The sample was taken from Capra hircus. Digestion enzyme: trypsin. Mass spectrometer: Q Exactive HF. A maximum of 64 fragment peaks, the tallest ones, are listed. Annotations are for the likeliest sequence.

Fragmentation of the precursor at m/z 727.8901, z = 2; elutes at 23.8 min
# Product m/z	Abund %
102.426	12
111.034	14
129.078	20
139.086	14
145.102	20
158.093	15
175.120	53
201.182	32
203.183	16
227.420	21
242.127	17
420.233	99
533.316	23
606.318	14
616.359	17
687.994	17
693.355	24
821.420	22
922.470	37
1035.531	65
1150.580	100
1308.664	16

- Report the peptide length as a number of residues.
  Peptide length = 11 residues.

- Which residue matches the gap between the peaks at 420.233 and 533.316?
  Subtraction gives 113.083, which matches the residue mass of leucine or isoleucine (L/I) (113.084).

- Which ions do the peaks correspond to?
  175.120 -> y1 +R, 606.318 -> y6, 693.355 -> y7 +S, 821.420 -> y8 +Q, 922.470 -> y9 +T, 1035.531 -> y10 +L, 420.233 -> b1 +[iTRAQ8plex]-D, 533.316 -> b2 +L, 158.093 -> y1-NH3, 616.359 -> b3-H2O

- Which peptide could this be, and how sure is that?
  * [iTRAQ8plex]-DLTQSTASTAR [very strong, 99%]

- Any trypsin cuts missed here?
  There are none.

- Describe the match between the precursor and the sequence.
  Against the calculated m/z of 727.8912, the error is -1.6 ppm.

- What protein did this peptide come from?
  C2 domain-containing protein (A0A8C2SFQ5), residues 1008 to 1018; the same sequence is also encoded elsewhere (other genes: 6).